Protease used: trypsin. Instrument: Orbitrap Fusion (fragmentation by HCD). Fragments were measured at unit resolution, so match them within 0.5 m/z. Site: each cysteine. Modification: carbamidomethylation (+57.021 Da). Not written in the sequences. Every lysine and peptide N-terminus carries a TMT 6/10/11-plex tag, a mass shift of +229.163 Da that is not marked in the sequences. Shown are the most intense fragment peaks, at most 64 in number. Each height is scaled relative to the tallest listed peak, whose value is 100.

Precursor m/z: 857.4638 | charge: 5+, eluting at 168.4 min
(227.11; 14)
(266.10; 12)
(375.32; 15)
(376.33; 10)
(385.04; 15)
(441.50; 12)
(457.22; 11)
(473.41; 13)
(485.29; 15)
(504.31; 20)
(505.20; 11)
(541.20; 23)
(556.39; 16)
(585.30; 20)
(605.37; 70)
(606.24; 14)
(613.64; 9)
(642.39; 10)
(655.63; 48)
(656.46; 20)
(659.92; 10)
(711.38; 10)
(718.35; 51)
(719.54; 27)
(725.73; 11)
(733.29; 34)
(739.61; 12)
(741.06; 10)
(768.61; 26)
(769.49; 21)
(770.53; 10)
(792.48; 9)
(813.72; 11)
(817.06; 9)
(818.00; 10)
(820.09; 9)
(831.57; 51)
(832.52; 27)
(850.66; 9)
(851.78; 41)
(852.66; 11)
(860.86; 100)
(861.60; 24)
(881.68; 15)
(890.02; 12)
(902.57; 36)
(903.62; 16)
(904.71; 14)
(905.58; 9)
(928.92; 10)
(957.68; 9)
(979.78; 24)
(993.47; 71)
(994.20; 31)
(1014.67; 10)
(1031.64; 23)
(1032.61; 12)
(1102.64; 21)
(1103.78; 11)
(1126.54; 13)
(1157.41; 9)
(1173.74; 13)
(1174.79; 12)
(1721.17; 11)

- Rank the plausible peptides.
  ALAAVLLQALDRPASPPAPSGSQQGPEEEAAEALLTETVR [0.99]

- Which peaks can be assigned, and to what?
  375.32: y3
441.50: b7 2+
485.29: b3
504.31: y4
556.39: b4
605.37: y5
606.24: y5 13C
718.35: y6
719.54: y6 13C
733.29: b12 2+
768.61: b6
817.06: b14 2+
831.57: y7
832.52: y7 13C
860.86: b15 2+
881.68: b7
902.57: y8
903.62: y8 13C
957.68: b17 2+
993.47: b18 2+
1014.67: y9-NH3
1031.64: y9
1032.61: y9 13C
1102.64: y10
1103.78: y10 13C
1157.41: b22 2+
1173.74: y11
1174.79: y11 13C

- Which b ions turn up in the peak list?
  b3, b4, b6, b7, b12, b14, b15, b17, b18 and b22.

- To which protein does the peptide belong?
  Neurosecretory protein VGF (VGF, O15240), residues 81 to 120.

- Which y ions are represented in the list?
  y3, y4, y5, y6, y7, y8, y9, y10 and y11.